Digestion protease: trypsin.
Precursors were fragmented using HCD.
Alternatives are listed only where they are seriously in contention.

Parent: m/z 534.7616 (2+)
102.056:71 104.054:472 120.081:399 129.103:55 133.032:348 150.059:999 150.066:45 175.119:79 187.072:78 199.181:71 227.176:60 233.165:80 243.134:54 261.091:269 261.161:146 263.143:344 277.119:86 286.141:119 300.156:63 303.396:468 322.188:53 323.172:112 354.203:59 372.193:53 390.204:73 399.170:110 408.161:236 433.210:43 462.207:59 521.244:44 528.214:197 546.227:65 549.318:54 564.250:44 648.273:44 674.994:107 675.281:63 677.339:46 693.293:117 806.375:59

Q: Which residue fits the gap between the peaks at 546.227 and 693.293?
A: The two peaks differ by 147.066; this matches phenylalanine (F), residue mass 147.068.

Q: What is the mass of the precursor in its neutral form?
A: The expression (m/z − 1.00728) × 2 evaluates to 1067.509 Da.

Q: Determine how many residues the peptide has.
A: 9 residues long.

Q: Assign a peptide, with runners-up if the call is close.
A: EGVMEFLLM
Confidence: high

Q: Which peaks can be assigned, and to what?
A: y_1 at 150.059 | y_2 at 263.143 | b_2 at 187.072 | b_3 at 286.141 | b_5 at 546.227 | b_6 at 693.293 | b_7 at 806.375 | b_4-H2O at 399.170 | b_5-H2O at 528.214 | b_6-H2O at 675.281 | a_1 at 102.056 | LL-CO internal at 199.181 | LL internal at 227.176 | FL-CO internal at 233.165 | ME internal at 261.091 | FL internal at 261.161 | EF internal at 277.119 | EFL-H2O internal at 372.193 | EFL internal at 390.204 | MEF internal at 408.161 | MEFL internal at 521.244 | imm M at 104.054 | imm F at 120.081

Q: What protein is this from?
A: NADH-ubiquinone oxidoreductase 75 kDa subunit, mitochondrial (ND-75, Q94511), residues 124 to 132 (other genes whose proteins hold it: 1).

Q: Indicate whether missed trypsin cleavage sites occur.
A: Missed sites: 0.

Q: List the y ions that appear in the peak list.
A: y1 and y2.

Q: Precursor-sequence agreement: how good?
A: Using the theoretical m/z of 534.7588, one obtains an error of +5.1 ppm.